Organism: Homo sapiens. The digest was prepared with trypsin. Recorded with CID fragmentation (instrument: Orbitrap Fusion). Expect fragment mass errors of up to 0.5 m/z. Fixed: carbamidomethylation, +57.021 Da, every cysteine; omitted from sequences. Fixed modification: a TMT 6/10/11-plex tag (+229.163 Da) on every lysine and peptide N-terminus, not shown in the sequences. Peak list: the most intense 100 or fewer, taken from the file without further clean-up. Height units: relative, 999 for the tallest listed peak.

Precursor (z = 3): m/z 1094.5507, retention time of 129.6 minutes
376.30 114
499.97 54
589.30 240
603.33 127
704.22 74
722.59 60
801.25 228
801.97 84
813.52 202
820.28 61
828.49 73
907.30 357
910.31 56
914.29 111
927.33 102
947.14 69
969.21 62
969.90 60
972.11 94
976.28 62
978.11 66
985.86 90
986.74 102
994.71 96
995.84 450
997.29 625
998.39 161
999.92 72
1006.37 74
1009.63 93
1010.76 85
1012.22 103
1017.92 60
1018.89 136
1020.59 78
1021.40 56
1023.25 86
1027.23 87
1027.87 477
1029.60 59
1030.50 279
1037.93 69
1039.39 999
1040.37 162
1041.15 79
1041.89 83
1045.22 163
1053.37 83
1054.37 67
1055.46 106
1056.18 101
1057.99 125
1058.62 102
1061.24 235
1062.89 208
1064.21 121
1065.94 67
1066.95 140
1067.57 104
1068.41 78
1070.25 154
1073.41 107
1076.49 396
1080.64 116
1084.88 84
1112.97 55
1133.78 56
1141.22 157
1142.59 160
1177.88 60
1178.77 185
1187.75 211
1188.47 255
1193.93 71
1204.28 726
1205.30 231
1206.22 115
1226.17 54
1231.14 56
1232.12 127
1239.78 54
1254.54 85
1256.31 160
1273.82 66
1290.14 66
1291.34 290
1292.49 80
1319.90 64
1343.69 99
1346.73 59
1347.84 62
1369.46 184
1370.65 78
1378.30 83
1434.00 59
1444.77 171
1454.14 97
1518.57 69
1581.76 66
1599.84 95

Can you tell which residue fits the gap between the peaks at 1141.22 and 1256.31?
Taking the difference yields 115.09, in agreement with aspartate (D), residue mass 115.03.

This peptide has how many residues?
28 residues.

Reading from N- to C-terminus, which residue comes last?
Residue: lysine (K).

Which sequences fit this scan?
M(ox)QNNSSPSISPNTSFTSDGSPSPLGGIK (99%)

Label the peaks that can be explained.
1039.39 y19^2; 1204.28 b9; 997.29 y8; 995.84 y18^2; 907.30 b6; 1291.34 b10; 1188.47 y22^2; 1205.30 b9 M+1; 813.52 y6; 998.39 y8 M+1; 1256.31 y11; 1141.22 y10; 603.33 y4; 1343.69 y12; 1292.49 b10 M+1; 947.14 y17^2; 976.28 a7; 820.28 b5; 969.90 b16^2; 910.31 b15-18^2; 1133.78 b20-18^2

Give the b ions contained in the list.
b5, b6, b9, b10 and b16.

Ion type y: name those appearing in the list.
y4, y6, y8, y10, y11, y12, y17, y18, y19 and y22.